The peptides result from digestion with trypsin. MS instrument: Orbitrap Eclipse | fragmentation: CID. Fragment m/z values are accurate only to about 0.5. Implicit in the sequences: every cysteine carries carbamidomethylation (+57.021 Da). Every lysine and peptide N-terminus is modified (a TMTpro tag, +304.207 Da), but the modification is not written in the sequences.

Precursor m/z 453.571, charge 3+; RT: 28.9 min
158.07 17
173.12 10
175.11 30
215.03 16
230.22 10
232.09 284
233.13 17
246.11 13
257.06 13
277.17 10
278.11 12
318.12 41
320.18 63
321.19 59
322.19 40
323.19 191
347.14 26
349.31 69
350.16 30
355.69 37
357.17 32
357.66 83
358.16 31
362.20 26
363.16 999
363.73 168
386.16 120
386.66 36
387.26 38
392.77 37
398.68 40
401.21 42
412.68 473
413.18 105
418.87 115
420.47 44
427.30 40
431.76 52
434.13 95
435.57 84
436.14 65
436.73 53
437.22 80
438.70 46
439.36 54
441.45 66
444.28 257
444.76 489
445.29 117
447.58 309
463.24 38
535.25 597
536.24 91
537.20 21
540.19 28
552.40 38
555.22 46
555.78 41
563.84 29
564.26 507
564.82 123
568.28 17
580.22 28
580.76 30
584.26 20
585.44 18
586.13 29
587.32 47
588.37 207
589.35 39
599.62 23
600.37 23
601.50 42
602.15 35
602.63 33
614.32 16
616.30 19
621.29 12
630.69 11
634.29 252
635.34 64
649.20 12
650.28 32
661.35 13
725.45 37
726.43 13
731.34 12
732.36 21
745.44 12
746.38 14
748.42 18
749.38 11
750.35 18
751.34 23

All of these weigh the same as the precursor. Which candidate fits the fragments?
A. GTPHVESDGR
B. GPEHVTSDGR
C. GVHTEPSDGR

GPEHVTSDGR, option B. The number of matched b and y ions is 9 for A, 15 for B and 8 for C.

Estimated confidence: 0.99
Labelled peaks:
y1: 175.11
y2: 232.09
y3: 347.14
b1: 362.20
b4²⁺: 363.16
y7²⁺: 386.16
b5²⁺: 412.68
y4: 434.13
parent-H2O³⁺: 447.58
b6²⁺: 463.24
y5: 535.25
y5 M+1: 536.24
b8²⁺: 564.26
b3: 588.37
b3 M+1: 589.35
y6: 634.29
y6 M+1: 635.34
b4: 725.45
b4 M+1: 726.43